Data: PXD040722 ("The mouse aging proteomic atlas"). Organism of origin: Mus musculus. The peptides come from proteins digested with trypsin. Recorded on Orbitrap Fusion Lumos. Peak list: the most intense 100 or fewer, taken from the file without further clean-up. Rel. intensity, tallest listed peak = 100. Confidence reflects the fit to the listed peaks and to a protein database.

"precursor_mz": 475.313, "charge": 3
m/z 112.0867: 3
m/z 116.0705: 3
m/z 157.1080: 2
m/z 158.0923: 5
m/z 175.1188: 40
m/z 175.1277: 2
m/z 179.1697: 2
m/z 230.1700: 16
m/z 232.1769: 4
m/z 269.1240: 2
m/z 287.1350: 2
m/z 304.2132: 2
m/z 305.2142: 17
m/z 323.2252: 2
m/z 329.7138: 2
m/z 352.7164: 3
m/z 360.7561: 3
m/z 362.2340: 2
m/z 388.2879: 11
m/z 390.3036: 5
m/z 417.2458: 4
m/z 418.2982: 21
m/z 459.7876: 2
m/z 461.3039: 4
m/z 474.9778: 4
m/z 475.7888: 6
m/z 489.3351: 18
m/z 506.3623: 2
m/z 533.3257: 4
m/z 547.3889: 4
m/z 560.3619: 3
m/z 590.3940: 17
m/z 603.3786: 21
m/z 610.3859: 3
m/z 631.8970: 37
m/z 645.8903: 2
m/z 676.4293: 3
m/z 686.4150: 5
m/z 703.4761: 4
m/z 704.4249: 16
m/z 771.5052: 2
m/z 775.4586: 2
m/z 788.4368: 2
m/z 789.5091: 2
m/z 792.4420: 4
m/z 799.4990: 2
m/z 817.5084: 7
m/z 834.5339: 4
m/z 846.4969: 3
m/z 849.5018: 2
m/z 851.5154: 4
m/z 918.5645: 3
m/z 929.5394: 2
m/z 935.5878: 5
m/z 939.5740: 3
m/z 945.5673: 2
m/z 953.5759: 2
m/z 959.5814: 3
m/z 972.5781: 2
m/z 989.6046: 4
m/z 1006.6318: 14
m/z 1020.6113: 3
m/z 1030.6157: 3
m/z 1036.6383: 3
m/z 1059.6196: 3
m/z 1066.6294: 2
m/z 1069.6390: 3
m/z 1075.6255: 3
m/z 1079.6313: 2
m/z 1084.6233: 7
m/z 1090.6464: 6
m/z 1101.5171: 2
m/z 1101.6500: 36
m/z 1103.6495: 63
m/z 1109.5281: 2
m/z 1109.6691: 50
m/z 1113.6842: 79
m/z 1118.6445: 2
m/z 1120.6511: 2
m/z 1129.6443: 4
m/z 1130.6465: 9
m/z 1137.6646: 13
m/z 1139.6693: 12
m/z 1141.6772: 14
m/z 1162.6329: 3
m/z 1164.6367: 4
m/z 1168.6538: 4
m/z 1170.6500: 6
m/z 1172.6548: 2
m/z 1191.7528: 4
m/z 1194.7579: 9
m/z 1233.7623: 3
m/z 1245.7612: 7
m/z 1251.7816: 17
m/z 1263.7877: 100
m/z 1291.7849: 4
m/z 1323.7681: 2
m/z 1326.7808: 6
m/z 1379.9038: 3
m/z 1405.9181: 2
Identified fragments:
175.12  y1 +R
304.21  y2++ +K(tmtpro)
360.76  y3++ +L
935.59  y5 +NT
1006.63  y6 +A
418.30  b1 +(tmtpro)-L
489.34  b2 +A
603.38  b3 +N
704.42  b4 +T
817.51  b5 +L
157.11  y1-H2O
158.09  y1-NH3
590.39  y2-NH3
703.48  y3-NH3
918.56  y5-NH3
459.79  y5-NH3++
989.60  y6-NH3
686.42  b4-H2O
799.50  b5-H2O
390.30  a1
676.43  a4
789.51  a5
269.12  int. ANT-H2O
287.14  int. ANT
112.09  immonium R-NH3
305.21  tag ion
Likeliest peptide: (tmtpro)-LANTLK(tmtpro)R (high, 99%)
Mods: a TMTpro tag on the N-terminus and a TMTpro tag on K6
Molecular formula: C51[13C]14H116N14[15N]4O16
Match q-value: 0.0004
Neutral mass: 1422.917 Da